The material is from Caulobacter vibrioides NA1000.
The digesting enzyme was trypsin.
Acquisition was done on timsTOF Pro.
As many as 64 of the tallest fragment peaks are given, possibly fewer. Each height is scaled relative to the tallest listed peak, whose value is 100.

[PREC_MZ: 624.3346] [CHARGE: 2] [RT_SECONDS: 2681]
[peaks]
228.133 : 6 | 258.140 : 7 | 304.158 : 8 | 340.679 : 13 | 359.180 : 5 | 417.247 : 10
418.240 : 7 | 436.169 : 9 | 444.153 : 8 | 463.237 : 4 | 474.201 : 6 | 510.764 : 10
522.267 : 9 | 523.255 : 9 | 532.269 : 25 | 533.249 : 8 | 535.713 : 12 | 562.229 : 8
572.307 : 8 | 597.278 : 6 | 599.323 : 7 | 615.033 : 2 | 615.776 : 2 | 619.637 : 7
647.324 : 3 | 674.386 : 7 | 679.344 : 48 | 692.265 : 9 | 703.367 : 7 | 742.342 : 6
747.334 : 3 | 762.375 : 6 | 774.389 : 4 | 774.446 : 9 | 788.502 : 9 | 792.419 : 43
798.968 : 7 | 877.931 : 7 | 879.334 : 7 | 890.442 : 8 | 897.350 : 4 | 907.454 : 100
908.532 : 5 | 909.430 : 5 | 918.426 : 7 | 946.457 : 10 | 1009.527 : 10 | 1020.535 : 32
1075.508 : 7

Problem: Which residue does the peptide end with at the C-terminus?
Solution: The residue is arginine (R).

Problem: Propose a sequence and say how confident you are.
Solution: GAVLDIFDIER (99%)

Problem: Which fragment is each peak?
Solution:
228.133,b3
304.158,y2
417.247,y3
510.764,y8²⁺
532.269,y4
679.344,y5
792.419,y6
890.442,y7-NH3
907.454,y7
1020.535,y8

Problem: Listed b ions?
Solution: b3.

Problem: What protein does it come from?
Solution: TonB-dependent receptor (CCNA_00338, A0A0H3C5N1), residues 129 to 139.

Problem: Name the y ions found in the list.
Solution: y2, y3, y4, y5, y6, y7 and y8.

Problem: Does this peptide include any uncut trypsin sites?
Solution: Missed cleavages: none.